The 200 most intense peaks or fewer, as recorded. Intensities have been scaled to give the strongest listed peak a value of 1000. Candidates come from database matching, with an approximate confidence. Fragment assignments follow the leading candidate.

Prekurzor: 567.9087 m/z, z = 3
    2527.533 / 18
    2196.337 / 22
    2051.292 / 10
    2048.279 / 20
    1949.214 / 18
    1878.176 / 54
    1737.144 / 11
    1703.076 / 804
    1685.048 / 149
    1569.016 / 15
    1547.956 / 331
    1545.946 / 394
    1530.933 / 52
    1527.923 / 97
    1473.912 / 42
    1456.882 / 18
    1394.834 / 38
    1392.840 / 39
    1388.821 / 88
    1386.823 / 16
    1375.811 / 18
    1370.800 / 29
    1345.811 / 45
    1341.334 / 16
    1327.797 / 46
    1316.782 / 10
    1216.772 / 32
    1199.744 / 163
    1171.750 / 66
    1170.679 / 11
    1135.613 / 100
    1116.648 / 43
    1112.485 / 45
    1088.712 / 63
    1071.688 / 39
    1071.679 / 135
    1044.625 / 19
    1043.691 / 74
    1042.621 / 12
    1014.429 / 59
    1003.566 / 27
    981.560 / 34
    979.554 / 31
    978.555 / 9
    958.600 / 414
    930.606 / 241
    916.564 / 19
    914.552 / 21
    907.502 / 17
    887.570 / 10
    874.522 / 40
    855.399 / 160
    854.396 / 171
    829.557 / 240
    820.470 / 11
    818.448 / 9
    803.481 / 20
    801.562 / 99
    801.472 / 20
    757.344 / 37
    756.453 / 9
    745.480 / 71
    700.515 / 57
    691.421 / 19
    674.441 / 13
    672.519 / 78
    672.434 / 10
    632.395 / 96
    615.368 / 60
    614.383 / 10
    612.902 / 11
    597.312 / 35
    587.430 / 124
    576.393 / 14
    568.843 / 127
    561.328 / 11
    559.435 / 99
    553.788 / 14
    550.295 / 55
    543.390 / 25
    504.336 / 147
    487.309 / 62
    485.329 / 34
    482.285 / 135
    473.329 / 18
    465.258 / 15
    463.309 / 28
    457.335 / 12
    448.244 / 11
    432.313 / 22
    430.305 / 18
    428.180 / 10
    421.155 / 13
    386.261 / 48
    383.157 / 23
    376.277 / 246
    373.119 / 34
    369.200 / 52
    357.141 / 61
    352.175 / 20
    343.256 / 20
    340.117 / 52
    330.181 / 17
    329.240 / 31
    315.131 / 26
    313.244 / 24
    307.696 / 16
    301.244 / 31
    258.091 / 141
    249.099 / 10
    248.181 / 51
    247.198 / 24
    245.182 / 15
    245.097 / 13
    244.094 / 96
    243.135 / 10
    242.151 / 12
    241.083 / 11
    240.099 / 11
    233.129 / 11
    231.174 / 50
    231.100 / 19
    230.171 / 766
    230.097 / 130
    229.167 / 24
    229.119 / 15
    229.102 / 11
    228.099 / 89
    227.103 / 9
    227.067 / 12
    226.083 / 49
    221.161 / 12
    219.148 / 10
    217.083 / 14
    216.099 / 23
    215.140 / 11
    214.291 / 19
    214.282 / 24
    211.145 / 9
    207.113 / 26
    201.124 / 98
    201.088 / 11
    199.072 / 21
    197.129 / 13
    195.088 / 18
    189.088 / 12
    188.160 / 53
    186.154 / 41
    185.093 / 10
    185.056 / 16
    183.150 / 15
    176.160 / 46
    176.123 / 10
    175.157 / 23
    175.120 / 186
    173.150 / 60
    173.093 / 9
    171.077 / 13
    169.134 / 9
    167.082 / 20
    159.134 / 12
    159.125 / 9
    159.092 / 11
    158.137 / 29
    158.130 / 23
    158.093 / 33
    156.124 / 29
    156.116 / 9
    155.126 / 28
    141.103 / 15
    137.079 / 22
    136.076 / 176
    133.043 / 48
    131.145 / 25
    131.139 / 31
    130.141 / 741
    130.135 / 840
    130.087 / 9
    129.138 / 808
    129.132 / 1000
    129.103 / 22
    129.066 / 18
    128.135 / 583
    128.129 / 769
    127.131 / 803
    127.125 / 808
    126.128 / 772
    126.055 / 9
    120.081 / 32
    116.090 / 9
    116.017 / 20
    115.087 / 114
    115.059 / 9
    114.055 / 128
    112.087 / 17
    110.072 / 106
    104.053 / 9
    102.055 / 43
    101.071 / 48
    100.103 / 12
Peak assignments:
102.055 E immonium
110.072 H immonium
112.087 R-17 immonium
114.055 b1
115.059 b1 isotope
126.128 reporter ion
127.125 reporter ion
127.131 reporter ion
128.129 reporter ion
128.135 reporter ion
129.132 reporter ion
129.138 reporter ion
130.135 reporter ion
130.141 reporter ion
131.139 reporter ion
131.145 reporter ion
133.043 C(cam) immonium
136.076 Y immonium
137.079 Y immonium isotope
158.093 y1-17
175.120 y1
176.123 y1 isotope
228.099 b2
229.102 b2 isotope
340.117 b3-17
352.175 y3-17
357.141 b3
369.200 y3
428.180 b4
465.258 y4-17
482.285 y4
597.312 y5
757.344 y6
854.396 y7
855.399 y7 isotope
1014.429 y8
Top candidate: [+42.0106]-ANEAYPC[+57.0215]PC[+57.0215]DIGHR, very likely
Modified residues: acetylation on the N-terminus, carbamidomethylation on C7 and carbamidomethylation on C9 | Share of listed intensity explained: 50% | Backbone bonds with an ion: 11 of 13 | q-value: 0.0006 | Measured neutral mass: 1700.704 Da | Stretches of unproven order: Y5-P6, G12-H13

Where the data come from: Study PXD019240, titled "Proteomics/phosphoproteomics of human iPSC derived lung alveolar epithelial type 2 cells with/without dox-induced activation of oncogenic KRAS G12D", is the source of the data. Sample from Homo sapiens. Sample conditions: strain: iPSC line with NKX2-1 GFP and SFTPC tdTomato reporters; material: iPSC-derived alveolar epithelial type 2 cells; genotype: doxycycline-inducible KRAS G12D in AAVS1; extract: whole proteome; tmt mix: doxycycline vs vehicle. The enzyme used for digestion was trypsin. The measurements were made on Q Exactive HF-X. Fragments with a clear isotope pattern were recalculated as singly charged ions.